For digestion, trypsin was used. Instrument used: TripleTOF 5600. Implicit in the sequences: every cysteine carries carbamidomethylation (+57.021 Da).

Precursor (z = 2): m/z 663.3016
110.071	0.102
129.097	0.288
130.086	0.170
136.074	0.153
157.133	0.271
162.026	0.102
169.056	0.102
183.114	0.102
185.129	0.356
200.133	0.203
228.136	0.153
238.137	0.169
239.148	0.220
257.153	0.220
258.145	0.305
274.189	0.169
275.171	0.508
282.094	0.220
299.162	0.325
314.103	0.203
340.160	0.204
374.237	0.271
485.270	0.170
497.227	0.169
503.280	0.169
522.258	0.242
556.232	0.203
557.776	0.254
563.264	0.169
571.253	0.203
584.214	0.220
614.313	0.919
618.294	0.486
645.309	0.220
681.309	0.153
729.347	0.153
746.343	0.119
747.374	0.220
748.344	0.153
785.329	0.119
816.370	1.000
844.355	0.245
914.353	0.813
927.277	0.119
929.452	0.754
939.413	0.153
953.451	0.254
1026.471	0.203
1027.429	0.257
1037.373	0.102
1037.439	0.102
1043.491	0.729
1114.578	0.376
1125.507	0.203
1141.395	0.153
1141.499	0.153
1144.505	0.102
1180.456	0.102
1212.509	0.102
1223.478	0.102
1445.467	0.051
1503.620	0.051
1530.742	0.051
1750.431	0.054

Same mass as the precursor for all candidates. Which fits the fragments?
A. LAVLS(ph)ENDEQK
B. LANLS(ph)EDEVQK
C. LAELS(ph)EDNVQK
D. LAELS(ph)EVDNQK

Option: B; peptide: LANLS(ph)EDEVQK. b and y ions with a match: 5 for A, 9 for B, 6 for C and 5 for D.

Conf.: very strong, 99%
Peak labels: 275.17 -> y2, 374.24 -> y3, 503.28 -> y4, 914.35 -> y7, 1027.43 -> y8, 1141.50 -> y9, 571.25 -> y9^2, 1212.51 -> y10, 185.13 -> b2, 130.09 -> y1-17, 258.15 -> y2-17, 485.27 -> y4-18, 729.35 -> y6-18, 816.37 -> y7-98, 929.45 -> y8-98, 1043.49 -> y9-98, 522.26 -> y9-98^2, 557.78 -> y10-98^2, 953.45 -> b9-98, 157.13 -> a2, 614.31 -> precursor-98^2, 228.14 -> NL internal